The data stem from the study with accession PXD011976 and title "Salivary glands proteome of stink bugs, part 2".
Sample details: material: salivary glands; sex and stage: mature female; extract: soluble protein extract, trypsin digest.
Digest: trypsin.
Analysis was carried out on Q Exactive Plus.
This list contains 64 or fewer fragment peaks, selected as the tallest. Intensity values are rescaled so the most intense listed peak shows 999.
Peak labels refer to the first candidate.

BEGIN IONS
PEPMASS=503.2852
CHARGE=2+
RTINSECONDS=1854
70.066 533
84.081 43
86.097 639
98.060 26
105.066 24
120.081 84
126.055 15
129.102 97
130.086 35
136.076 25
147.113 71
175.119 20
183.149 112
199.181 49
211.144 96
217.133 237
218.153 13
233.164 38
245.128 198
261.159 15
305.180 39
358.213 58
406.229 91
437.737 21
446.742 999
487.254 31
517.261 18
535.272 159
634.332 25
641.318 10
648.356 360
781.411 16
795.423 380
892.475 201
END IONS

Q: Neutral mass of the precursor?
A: (m/z − 1.00728) × 2 = 1004.556 Da.

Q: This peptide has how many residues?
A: Length: 9 residues.

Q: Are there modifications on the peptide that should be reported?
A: No, there is none to report.

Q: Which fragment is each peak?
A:
70.066 Imm-P
84.081 Imm-K-NH3
86.097 Imm-L/I
120.081 Imm-F
129.102 y1-H2O+
130.086 y1-NH3+
147.113 y1+
183.149 a2+
211.144 b2+
217.133 internal-PF-CO
218.153 y2+
233.164 internal-FI-CO
245.128 internal-PF
261.159 internal-FI
305.180 y3+
358.213 b3+
406.229 y4+
437.737 y8-H2O++
446.742 y8++
487.254 internal-PFIE
517.261 y5-H2O+
535.272 y5+
648.356 y6+
795.423 y7+
892.475 y8+

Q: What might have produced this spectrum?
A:
1. IPFIETSAK [99%]

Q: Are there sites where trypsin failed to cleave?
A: No, none.

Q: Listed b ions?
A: b2 and b3.

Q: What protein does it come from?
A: Ras-related protein Rab-1A (NEZAVI_LOCUS4836, A0A9P0EBG1), residues 145 to 153.

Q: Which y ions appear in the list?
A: y1, y2, y3, y4, y5, y6, y7 and y8.